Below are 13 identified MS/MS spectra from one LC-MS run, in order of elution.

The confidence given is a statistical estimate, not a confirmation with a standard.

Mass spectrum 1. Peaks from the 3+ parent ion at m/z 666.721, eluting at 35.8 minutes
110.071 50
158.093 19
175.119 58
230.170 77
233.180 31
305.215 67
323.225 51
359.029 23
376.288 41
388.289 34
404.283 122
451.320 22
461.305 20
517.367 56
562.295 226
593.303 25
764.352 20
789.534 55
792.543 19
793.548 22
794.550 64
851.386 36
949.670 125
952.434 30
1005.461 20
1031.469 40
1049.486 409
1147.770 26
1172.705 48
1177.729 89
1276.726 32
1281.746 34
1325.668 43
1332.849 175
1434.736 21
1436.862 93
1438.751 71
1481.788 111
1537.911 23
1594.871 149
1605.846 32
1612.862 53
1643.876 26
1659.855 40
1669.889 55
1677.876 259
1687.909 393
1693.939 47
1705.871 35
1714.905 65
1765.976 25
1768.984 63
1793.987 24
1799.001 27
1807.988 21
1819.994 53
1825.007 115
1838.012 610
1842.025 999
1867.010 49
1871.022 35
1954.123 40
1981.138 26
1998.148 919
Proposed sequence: (+304.21)-VIK(+304.21)PTSSDTTQGR
Est. probability: 99%
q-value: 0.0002
What each peak is: 175.119 -> y1; 562.295 -> y5; 764.352 -> y7; 851.386 -> y8; 952.434 -> y9; 1049.486 -> y10; 1481.788 -> y11; 1594.871 -> y12; 404.283 -> b1; 517.367 -> b2; 949.670 -> b3; 1147.770 -> b5; 1436.862 -> b8; 1537.911 -> b9; 158.093 -> y1-NH3; 1031.469 -> y10-H2O; 376.288 -> a1; 1998.148 -> parent; 305.215 -> tag ion

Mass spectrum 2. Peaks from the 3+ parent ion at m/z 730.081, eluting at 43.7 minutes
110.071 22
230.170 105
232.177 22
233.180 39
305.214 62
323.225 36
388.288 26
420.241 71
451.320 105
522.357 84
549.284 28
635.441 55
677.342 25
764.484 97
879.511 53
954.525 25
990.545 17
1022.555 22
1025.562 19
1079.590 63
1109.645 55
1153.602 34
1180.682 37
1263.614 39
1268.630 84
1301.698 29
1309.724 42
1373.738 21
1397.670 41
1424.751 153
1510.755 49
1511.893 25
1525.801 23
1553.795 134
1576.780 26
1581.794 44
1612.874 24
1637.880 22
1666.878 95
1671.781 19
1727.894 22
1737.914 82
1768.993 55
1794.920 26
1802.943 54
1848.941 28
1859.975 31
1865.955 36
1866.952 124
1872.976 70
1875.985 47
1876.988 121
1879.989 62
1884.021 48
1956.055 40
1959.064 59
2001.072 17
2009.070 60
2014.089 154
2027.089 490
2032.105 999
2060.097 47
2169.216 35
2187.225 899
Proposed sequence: (+304.21)-DEQK(+304.21)AEDELAK(+304.21)
Est. probability: 99%
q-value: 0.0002
What each peak is: 451.320 -> y1; 522.357 -> y2; 635.441 -> y3; 764.484 -> y4; 879.511 -> y5; 1079.590 -> y7; 1511.893 -> y8; 1768.993 -> y10; 420.241 -> b1; 549.284 -> b2; 677.342 -> b3; 1109.645 -> b4; 1180.682 -> b5; 1309.724 -> b6; 1424.751 -> b7; 1553.795 -> b8; 1666.878 -> b9; 1737.914 -> b10; 990.545 -> y6-H2O; 1525.801 -> a8; 305.214 -> tag ion

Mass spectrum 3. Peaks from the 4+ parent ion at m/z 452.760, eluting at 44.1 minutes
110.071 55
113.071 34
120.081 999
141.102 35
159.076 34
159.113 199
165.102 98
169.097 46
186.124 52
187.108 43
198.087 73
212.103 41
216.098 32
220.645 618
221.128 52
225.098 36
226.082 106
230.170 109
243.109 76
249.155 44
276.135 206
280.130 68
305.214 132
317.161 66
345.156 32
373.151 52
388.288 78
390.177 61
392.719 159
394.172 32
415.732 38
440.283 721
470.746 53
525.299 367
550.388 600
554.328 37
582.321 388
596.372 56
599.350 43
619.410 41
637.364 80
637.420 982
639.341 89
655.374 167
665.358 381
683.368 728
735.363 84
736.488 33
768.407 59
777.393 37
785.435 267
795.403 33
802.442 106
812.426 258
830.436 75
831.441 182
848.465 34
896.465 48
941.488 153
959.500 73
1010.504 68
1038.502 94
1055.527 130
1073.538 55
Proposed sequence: (+304.21)-YGGTFQNVSVK(+304.21)
Est. probability: 99%
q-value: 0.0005
What each peak is: 550.388 -> y2; 637.420 -> y3; 736.488 -> y4; 525.299 -> b2; 582.321 -> b3; 683.368 -> b4; 830.436 -> b5; 619.410 -> y3-H2O; 665.358 -> b4-H2O; 812.426 -> b5-H2O; 440.283 -> a1; 554.328 -> a3; 655.374 -> a4; 802.442 -> a5; 159.076 -> internal GT; 159.113 -> internal VS-CO; 169.097 -> internal VS-H2O; 187.108 -> internal VS; 198.087 -> internal GGT-H2O; 216.098 -> internal GGT; 243.109 -> internal QN; 276.135 -> internal FQ; 390.177 -> internal FQN; 120.081 -> imm(F); 305.214 -> tag ion

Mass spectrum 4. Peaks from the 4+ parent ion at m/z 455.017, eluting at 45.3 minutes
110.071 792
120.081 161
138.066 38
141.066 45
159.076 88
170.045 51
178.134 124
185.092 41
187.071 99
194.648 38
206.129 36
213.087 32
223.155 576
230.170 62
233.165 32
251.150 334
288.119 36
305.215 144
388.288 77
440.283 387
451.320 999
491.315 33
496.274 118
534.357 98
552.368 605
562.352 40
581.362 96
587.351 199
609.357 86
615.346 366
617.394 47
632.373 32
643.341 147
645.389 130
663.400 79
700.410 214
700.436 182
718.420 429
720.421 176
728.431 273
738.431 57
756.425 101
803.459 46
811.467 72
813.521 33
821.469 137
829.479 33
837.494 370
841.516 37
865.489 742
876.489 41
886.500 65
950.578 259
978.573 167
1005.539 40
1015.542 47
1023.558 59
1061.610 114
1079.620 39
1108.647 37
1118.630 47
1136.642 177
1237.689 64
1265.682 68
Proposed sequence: (+304.21)-HIYFITGETK(+304.21)
Est. probability: 99%
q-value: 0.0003
What each peak is: 451.320 -> y1; 552.368 -> y2; 738.431 -> y4; 718.420 -> b3; 865.489 -> b4; 978.573 -> b5; 1079.620 -> b6; 1136.642 -> b7; 1265.682 -> b8; 534.357 -> y2-H2O; 663.400 -> y3-H2O; 720.421 -> y4-H2O; 821.469 -> y5-H2O; 700.410 -> b3-H2O; 1061.610 -> b6-H2O; 1118.630 -> b7-H2O; 837.494 -> a4; 950.578 -> a5; 1108.647 -> a7; 1237.689 -> a8; 141.066 -> internal TG-H2O; 159.076 -> internal TG; 187.071 -> internal GE; 288.119 -> internal TGE; 110.071 -> imm(H); 120.081 -> imm(F); 305.215 -> tag ion

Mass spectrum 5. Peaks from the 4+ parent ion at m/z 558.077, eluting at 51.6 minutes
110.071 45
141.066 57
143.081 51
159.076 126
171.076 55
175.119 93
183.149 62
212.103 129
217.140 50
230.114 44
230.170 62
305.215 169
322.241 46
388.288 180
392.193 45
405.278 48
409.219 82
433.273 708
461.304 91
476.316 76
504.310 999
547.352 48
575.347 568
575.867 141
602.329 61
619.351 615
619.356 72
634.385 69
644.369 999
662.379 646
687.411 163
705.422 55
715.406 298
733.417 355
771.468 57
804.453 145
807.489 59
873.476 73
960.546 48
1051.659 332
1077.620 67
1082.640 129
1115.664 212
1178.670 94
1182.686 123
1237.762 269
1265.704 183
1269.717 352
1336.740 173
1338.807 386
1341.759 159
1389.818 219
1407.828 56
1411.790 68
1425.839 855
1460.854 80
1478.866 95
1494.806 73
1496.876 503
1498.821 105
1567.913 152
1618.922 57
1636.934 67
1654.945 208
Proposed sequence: (+304.21)-QAASAASTSVK(+304.21)PIFSR
Est. probability: 99%
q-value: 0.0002
What each peak is: 175.119 -> y1; 409.219 -> y3; 619.356 -> y5; 1051.659 -> y6; 575.867 -> y7^2; 1237.762 -> y8; 1338.807 -> y9; 1425.839 -> y10; 1496.876 -> y11; 1567.913 -> y12; 1654.945 -> y13; 433.273 -> b1; 504.310 -> b2; 575.347 -> b3; 662.379 -> b4; 733.417 -> b5; 804.453 -> b6; 392.193 -> y3-NH3; 602.329 -> y5-NH3; 1407.828 -> y10-H2O; 1478.866 -> y11-H2O; 1636.934 -> y13-H2O; 644.369 -> b4-H2O; 715.406 -> b5-H2O; 873.476 -> b7-H2O; 405.278 -> a1; 476.316 -> a2; 547.352 -> a3; 634.385 -> a4; 705.422 -> a5; 141.066 -> internal AS-H2O; 143.081 -> internal AA; 159.076 -> internal AS; 212.103 -> internal AAS-H2O; 230.114 -> internal AAS; 305.215 -> tag ion

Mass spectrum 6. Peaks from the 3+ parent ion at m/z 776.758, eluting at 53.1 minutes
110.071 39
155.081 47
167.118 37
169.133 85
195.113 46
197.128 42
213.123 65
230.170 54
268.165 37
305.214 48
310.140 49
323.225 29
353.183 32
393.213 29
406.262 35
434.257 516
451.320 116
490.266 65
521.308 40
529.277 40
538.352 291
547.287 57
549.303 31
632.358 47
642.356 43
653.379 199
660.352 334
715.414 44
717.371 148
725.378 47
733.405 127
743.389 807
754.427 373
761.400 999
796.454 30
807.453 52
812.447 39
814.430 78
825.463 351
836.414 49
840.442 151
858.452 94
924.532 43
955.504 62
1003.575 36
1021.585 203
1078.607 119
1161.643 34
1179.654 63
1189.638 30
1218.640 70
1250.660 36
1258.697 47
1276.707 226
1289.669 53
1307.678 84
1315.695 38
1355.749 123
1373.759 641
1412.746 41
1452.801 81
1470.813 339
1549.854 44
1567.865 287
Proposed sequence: (+304.21)-EPETPPPPTGPVATDSK(+304.21)
Est. probability: 99%
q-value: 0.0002
What each peak is: 451.320 -> y1; 538.352 -> y2; 653.379 -> y3; 754.427 -> y4; 825.463 -> y5; 924.532 -> y6; 1021.585 -> y7; 1078.607 -> y8; 1179.654 -> y9; 1276.707 -> y10; 1373.759 -> y11; 1470.813 -> y12; 1567.865 -> y13; 434.257 -> b1; 660.352 -> b3; 761.400 -> b4; 858.452 -> b5; 955.504 -> b6; 1250.660 -> b9; 1307.678 -> b10; 807.453 -> y5-H2O; 1003.575 -> y7-H2O; 1161.643 -> y9-H2O; 1258.697 -> y10-H2O; 1355.749 -> y11-H2O; 1452.801 -> y12-H2O; 1549.854 -> y13-H2O; 743.389 -> b4-H2O; 840.442 -> b5-H2O; 1289.669 -> b10-H2O; 406.262 -> a1; 632.358 -> a3; 733.405 -> a4; 155.081 -> internal GP; 167.118 -> internal PP-CO; 169.133 -> internal PV-CO; 195.113 -> internal PP; 197.128 -> internal PV; 268.165 -> internal PVA; 353.183 -> internal PPTG; 393.213 -> internal TPPP; 490.266 -> internal PPPPT; 547.287 -> internal PPPPTG; 549.303 -> internal PPTGPV; 305.214 -> tag ion

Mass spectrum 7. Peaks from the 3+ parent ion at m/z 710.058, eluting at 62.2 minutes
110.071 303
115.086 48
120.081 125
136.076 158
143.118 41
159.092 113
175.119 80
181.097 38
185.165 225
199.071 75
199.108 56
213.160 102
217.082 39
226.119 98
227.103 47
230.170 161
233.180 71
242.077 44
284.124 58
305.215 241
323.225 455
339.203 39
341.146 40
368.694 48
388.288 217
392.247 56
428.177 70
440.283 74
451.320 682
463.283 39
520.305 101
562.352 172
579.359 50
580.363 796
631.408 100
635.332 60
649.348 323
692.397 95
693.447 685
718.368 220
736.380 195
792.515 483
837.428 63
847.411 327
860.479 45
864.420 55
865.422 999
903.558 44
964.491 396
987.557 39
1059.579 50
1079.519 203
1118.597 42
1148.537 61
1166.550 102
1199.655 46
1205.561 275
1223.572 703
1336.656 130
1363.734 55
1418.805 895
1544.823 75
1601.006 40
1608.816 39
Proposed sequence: (+304.21)-SQESEVDSGIVIEK(+304.21)
Est. probability: 99%
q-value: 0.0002
What each peak is: 451.320 -> y1; 580.363 -> y2; 693.447 -> y3; 792.515 -> y4; 392.247 -> b1; 520.305 -> b2; 649.348 -> b3; 736.380 -> b4; 865.422 -> b5; 964.491 -> b6; 1079.519 -> b7; 1166.550 -> b8; 1223.572 -> b9; 1336.656 -> b10; 562.352 -> y2-H2O; 718.368 -> b4-H2O; 847.411 -> b5-H2O; 1148.537 -> b8-H2O; 1205.561 -> b9-H2O; 837.428 -> a5; 185.165 -> internal IV-CO; 199.071 -> internal ES-H2O; 213.160 -> internal IV; 217.082 -> internal ES; 305.215 -> tag ion

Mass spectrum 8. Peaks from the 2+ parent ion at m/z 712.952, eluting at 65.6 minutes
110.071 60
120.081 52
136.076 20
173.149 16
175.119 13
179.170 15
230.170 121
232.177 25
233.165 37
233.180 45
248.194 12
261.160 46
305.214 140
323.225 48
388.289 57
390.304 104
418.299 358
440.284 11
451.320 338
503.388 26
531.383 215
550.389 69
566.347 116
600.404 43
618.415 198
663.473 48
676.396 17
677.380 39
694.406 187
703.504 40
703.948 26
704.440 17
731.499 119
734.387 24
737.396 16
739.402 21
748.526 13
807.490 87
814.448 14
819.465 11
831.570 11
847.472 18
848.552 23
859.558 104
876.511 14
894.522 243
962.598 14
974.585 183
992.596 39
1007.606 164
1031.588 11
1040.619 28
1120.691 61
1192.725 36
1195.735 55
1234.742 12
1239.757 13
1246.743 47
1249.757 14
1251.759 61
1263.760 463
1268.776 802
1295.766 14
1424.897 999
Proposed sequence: (+304.21)-LISIQDK(+304.21)
Est. probability: 99%
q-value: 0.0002
What each peak is: 451.320 -> y1; 566.347 -> y2; 694.406 -> y3; 807.490 -> y4; 894.522 -> y5; 1007.606 -> y6; 418.299 -> b1; 531.383 -> b2; 618.415 -> b3; 731.499 -> b4; 859.558 -> b5; 974.585 -> b6; 676.396 -> y3-H2O; 677.380 -> y3-NH3; 876.511 -> y5-H2O; 600.404 -> b3-H2O; 390.304 -> a1; 503.388 -> a2; 703.504 -> a4; 703.948 -> parent-H2O^2; 704.440 -> parent-NH3^2; 1424.897 -> parent; 305.214 -> tag ion

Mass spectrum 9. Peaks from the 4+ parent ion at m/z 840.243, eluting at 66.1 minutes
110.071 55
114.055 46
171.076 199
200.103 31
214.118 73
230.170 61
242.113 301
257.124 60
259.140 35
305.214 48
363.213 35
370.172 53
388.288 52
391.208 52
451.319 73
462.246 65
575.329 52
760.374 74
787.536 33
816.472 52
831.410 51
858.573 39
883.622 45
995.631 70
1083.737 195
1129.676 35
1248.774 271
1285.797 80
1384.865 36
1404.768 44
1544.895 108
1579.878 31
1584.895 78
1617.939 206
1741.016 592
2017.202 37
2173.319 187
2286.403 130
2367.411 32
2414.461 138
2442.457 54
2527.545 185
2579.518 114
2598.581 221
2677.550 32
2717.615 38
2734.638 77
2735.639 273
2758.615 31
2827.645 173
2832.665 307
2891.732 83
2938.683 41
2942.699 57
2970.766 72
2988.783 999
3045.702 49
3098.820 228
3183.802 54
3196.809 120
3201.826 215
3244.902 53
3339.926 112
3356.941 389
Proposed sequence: (+42.01)-AGAQPGVHALQLK(+304.21)PVC(+57.02)VSDSLK(+304.21)K(+304.21)
Est. probability: 99%
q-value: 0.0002
What each peak is: 451.319 -> y1; 883.622 -> y2; 1083.737 -> y4; 1285.797 -> y6; 1384.865 -> y7; 1544.895 -> y8; 1741.016 -> y10; 2173.319 -> y11; 2286.403 -> y12; 2414.461 -> y13; 2527.545 -> y14; 2598.581 -> y15; 2735.639 -> y16; 2891.732 -> y18; 2988.783 -> y19; 3244.902 -> y22; 114.055 -> b1; 171.076 -> b2; 242.113 -> b3; 370.172 -> b4; 760.374 -> b8; 831.410 -> b9; 1617.939 -> b13; 2717.615 -> y16-H2O; 2970.766 -> y19-H2O; 3098.820 -> y20-H2O; 214.118 -> a3; 200.103 -> internal AQ; 257.124 -> internal GAQ; 391.208 -> internal PGVH; 462.246 -> internal PGVHA; 575.329 -> internal PGVHAL; 787.536 -> internal LQLK(+304.21); 110.071 -> imm(H); 305.214 -> tag ion

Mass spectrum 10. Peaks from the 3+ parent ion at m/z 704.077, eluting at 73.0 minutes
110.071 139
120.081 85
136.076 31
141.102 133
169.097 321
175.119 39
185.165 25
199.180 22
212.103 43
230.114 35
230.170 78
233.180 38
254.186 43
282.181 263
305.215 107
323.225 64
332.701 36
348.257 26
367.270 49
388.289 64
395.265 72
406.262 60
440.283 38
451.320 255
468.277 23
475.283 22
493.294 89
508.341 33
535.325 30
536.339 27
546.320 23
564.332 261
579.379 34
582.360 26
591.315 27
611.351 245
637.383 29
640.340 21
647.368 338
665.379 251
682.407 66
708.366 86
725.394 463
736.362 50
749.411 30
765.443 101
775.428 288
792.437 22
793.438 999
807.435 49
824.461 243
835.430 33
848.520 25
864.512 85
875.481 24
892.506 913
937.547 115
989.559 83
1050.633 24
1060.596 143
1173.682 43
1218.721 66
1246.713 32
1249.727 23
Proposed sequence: (+304.21)-TSATQVPALLVNC(+57.02)K(+304.21)
Est. probability: 99%
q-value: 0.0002
What each peak is: 451.320 -> y1; 611.351 -> y2; 725.394 -> y3; 824.461 -> y4; 937.547 -> y5; 1050.633 -> y6; 1218.721 -> y8; 406.262 -> b1; 493.294 -> b2; 564.332 -> b3; 665.379 -> b4; 793.438 -> b5; 892.506 -> b6; 989.559 -> b7; 1060.596 -> b8; 1173.682 -> b9; 708.366 -> y3-NH3; 807.435 -> y4-NH3; 765.443 -> y11-NH3^2; 475.283 -> b2-H2O; 546.320 -> b3-H2O; 647.368 -> b4-H2O; 775.428 -> b5-H2O; 875.481 -> b6-NH3; 536.339 -> a3; 637.383 -> a4; 864.512 -> a6; 141.102 -> internal PA-CO; 169.097 -> internal PA; 212.103 -> internal TQ-H2O; 230.114 -> internal TQ; 282.181 -> internal PAL; 395.265 -> internal PALL; 305.215 -> tag ion

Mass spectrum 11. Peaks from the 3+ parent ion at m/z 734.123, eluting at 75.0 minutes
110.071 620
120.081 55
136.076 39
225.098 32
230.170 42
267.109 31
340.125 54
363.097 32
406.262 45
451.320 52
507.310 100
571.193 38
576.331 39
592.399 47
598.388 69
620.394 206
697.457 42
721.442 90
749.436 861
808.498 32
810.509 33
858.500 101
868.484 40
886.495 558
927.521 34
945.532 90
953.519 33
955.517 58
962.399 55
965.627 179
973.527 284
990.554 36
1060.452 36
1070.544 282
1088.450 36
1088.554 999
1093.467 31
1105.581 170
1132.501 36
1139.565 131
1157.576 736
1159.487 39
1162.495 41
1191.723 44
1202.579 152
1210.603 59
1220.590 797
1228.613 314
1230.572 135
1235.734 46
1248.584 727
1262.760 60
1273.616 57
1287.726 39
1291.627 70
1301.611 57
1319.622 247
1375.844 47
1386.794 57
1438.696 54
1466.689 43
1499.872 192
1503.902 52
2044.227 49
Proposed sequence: (+304.21)-K(+304.21)IDPEALQVFK(+304.21)
Est. probability: 90%
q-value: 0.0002
What each peak is: 451.320 -> y1; 598.388 -> y2; 697.457 -> y3; 1235.734 -> y8; 965.627 -> b3; 1191.723 -> b5; 1262.760 -> b6; 1375.844 -> b7; 1503.902 -> b8; 120.081 -> imm(F)

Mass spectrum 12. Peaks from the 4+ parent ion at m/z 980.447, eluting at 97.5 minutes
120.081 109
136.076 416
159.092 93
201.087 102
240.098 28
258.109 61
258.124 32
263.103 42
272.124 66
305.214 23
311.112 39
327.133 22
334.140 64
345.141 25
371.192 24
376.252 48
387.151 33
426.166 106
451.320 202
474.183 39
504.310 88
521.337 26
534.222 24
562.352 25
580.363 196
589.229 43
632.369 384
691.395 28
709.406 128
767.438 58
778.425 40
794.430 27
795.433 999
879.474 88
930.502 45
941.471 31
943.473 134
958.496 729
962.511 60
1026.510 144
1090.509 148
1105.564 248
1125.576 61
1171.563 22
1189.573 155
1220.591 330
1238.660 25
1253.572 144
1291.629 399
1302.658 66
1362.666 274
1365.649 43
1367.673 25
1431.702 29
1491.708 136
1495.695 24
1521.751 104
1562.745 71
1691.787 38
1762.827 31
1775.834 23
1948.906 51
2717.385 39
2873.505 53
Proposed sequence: (+304.21)-AQQYYFDAAEAEAWMSEQELYM(+15.99)M(+15.99)SEEK(+304.21)
Est. probability: 99%
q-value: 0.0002
What each peak is: 451.320 -> y1; 580.363 -> y2; 709.406 -> y3; 943.473 -> y5; 1090.509 -> y6; 1253.572 -> y7; 1495.695 -> y9; 376.252 -> b1; 504.310 -> b2; 632.369 -> b3; 795.433 -> b4; 958.496 -> b5; 1105.564 -> b6; 1220.591 -> b7; 1291.629 -> b8; 1362.666 -> b9; 1491.708 -> b10; 1562.745 -> b11; 1691.787 -> b12; 1762.827 -> b13; 1948.906 -> b14; 562.352 -> y2-H2O; 691.395 -> y3-H2O; 778.425 -> y4-H2O; 879.474 -> y5-CH4SO; 1026.510 -> y6-CH4SO; 1189.573 -> y7-CH4SO; 1302.658 -> y8-CH4SO; 1431.702 -> y9-CH4SO; 1775.834 -> y12-CH4SO; 941.471 -> b5-NH3; 767.438 -> a4; 930.502 -> a5; 201.087 -> internal AE; 240.098 -> internal EQ-H2O; 258.109 -> internal EQ; 258.124 -> internal AW; 263.103 -> internal FD; 272.124 -> internal AAE; 327.133 -> internal YY; 334.140 -> internal FDA; 345.141 -> internal SEQ; 371.192 -> internal QEL; 387.151 -> internal EQE; 426.166 -> internal YFD; 474.183 -> internal SEQE; 589.229 -> internal YYFD; 120.081 -> imm(F); 136.076 -> imm(Y); 159.092 -> imm(W); 305.214 -> tag ion

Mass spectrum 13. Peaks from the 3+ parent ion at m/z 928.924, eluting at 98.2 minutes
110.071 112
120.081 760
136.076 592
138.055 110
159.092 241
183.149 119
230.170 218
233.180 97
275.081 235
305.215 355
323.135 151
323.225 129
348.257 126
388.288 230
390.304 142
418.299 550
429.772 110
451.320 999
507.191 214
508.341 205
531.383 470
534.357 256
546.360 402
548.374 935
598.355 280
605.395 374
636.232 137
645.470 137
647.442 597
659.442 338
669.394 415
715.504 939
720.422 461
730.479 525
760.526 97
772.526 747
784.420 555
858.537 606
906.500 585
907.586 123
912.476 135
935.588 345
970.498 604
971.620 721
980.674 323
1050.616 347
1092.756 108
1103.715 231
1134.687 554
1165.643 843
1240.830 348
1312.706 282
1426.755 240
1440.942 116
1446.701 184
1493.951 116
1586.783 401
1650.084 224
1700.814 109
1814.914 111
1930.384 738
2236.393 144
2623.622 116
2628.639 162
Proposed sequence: (+304.21)-LQIAQLYPISIFIK(+304.21)PK(+304.21)
Est. probability: 99%
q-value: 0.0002
What each peak is: 451.320 -> y1; 548.374 -> y2; 980.674 -> y3; 1240.830 -> y5; 1440.942 -> y7; 418.299 -> b1; 546.360 -> b2; 659.442 -> b3; 730.479 -> b4; 858.537 -> b5; 971.620 -> b6; 1134.687 -> b7; 390.304 -> a1; 120.081 -> imm(F); 136.076 -> imm(Y); 305.215 -> tag ion

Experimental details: The sample comes from Rattus norvegicus. The sample: material: hippocampus; time: young adult (8 weeks old at start); tmt mix: ethanol gavage and water gavage rats; fraction: 14. The peptides result from digestion with trypsin. Instrument: Q Exactive HF.